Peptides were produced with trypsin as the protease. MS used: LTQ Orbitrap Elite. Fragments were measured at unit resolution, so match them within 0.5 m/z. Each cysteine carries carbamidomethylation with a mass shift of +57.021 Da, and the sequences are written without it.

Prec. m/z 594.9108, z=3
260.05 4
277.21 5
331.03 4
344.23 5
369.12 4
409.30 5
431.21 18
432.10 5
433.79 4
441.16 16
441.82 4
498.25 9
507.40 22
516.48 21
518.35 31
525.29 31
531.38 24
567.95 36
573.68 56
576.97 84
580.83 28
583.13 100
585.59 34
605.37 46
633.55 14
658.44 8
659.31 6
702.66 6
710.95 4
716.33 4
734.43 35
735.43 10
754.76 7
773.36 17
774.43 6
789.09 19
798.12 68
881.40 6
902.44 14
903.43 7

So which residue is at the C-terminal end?
Arginine (R)

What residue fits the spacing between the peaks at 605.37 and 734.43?
The step is 129.06; glutamate (E) has residue mass 129.04 and matches it.

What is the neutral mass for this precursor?
1781.711 Da; that is (m/z − 1.00728) times 3.

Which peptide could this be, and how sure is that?
STSSHGTDEM(+15.99)ESSSYR(+6.02)
Chance of being right: 99%
Other contenders: none found

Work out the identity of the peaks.
344.23 y2, 431.21 y3, 432.10 y3 iso1, 516.48 b10-H2O++, 518.35 y4, 525.29 b10++, 580.83 b11-H2O++, 605.37 y5, 633.55 b12++ or y11-H2O++, 658.44 b7, 710.95 y12++, 716.33 y6-H2O, 734.43 y6, 735.43 y6 iso1, 773.36 b8, 774.43 b8 iso1, 789.09 y14-H2O++, 798.12 y14++, 881.40 y7, 902.44 b9, 903.43 b9 iso1

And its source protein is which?
PHD finger protein 6 (PHF6, Q8IWS0), residues 181 to 196.

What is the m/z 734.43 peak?
The ion at m/z 734.43 is y6, corresponding to the last 6 residues (ESSSYR), charge 1+.

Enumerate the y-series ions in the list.
y2, y3, y4, y5, y6, y7, y12 and y14.

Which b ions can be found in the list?
b7, b8, b9 and b10.